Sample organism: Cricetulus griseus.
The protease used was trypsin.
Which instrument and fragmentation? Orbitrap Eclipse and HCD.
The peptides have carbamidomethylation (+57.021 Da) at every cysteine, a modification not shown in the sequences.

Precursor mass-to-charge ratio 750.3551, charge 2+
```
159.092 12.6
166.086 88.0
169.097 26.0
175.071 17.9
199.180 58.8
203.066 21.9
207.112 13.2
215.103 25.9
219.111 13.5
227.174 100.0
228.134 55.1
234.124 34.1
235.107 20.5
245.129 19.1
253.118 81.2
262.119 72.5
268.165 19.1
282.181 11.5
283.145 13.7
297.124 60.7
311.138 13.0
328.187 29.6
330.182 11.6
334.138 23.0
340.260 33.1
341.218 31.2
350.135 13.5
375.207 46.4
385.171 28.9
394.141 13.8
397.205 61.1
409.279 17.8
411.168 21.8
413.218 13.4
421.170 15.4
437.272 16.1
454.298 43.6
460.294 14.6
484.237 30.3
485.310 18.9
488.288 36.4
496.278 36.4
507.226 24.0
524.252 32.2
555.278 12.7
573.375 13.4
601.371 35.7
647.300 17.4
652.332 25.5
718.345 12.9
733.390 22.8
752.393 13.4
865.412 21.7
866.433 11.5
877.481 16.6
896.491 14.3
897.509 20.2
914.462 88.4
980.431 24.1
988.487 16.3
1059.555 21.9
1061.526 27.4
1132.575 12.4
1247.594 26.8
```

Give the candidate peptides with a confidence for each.
APVPTGEVYFADSF (prob. 0.99)

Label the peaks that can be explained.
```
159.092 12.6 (unknown)
166.086 88.0 (y1)
169.097 26.0 (b2)
175.071 17.9 (unknown)
199.180 58.8 (unknown)
203.066 21.9 (unknown)
207.112 13.2 (unknown)
215.103 25.9 (unknown)
219.111 13.5 (unknown)
227.174 100.0 (unknown)
228.134 55.1 (unknown)
234.124 34.1 (unknown)
235.107 20.5 (y2-H2O)
245.129 19.1 (unknown)
253.118 81.2 (y2)
262.119 72.5 (unknown)
268.165 19.1 (b3)
282.181 11.5 (unknown)
283.145 13.7 (unknown)
297.124 60.7 (unknown)
311.138 13.0 (unknown)
328.187 29.6 (unknown)
330.182 11.6 (unknown)
334.138 23.0 (FAD internal)
340.260 33.1 (unknown)
341.218 31.2 (unknown)
350.135 13.5 (y3-H2O)
375.207 46.4 (unknown)
385.171 28.9 (PTGE internal)
394.141 13.8 (unknown)
397.205 61.1 (unknown)
409.279 17.8 (unknown)
411.168 21.8 (unknown)
413.218 13.4 (unknown)
421.170 15.4 (y4-H2O)
437.272 16.1 (unknown)
454.298 43.6 (unknown)
460.294 14.6 (unknown)
484.237 30.3 (PTGEV internal)
485.310 18.9 (unknown)
488.288 36.4 (unknown)
496.278 36.4 (unknown)
507.226 24.0 (unknown)
524.252 32.2 (unknown)
555.278 12.7 (unknown)
573.375 13.4 (unknown)
601.371 35.7 (unknown)
647.300 17.4 (PTGEVY internal)
652.332 25.5 (b7)
718.345 12.9 (unknown)
733.390 22.8 (b8-H2O)
752.393 13.4 (unknown)
865.412 21.7 (unknown)
866.433 11.5 (unknown)
877.481 16.6 (unknown)
896.491 14.3 (unknown)
897.509 20.2 (unknown)
914.462 88.4 (b9)
980.431 24.1 (unknown)
988.487 16.3 (unknown)
1059.555 21.9 (unknown)
1061.526 27.4 (b10)
1132.575 12.4 (b11)
1247.594 26.8 (b12)
```

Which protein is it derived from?
Calnexin (H671_7g18220, A0A061I3K8), residues 63 to 76; it is shared, with other genes numbering 1.

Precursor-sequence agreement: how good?
Calculation gives m/z 750.3563, hence an error of -1.6 ppm.